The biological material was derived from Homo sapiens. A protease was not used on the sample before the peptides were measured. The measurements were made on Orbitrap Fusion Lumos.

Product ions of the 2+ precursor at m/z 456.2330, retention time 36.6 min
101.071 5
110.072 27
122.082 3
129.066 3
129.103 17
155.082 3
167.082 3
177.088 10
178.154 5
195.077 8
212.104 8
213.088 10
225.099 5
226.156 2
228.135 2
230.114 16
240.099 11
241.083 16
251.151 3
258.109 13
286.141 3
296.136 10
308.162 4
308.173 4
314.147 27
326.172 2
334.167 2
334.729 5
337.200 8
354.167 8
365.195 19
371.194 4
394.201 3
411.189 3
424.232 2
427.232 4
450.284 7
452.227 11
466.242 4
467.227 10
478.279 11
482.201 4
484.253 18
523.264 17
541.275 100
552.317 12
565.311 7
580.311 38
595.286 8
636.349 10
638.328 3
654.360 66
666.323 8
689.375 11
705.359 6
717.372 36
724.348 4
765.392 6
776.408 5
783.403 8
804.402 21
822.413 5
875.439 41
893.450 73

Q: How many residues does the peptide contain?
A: The peptide has 9 residues.

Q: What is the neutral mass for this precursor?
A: The value is 910.451 Da, the product of (m/z − 1.00728) and 2.

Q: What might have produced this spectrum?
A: QELGGLHSA
Certainty: 0.99
Alternative assignments: -

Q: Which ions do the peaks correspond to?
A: 177.088 [y2] | 314.147 [y3] | 427.232 [y4] | 484.253 [y5] | 541.275 [y6] | 654.360 [y7] | 783.403 [y8] | 258.109 [b2] | 371.194 [b3] | 822.413 [b8] | 296.136 [y3-H2O] | 466.242 [y5-H2O] | 523.264 [y6-H2O] | 636.349 [y7-H2O] | 765.392 [y8-H2O] | 240.099 [b2-H2O] | 241.083 [b2-NH3] | 354.167 [b3-NH3] | 411.189 [b4-NH3] | 467.227 [b5-H2O] | 580.311 [b6-H2O] | 717.372 [b7-H2O] | 804.402 [b8-H2O] | 101.071 [a1] | 230.114 [a2] | 225.099 [internal HS] | 228.135 [internal LGG] | 251.151 [internal LH] | 308.173 [internal GLH] | 365.195 [internal GGLH] | 110.072 [imm H]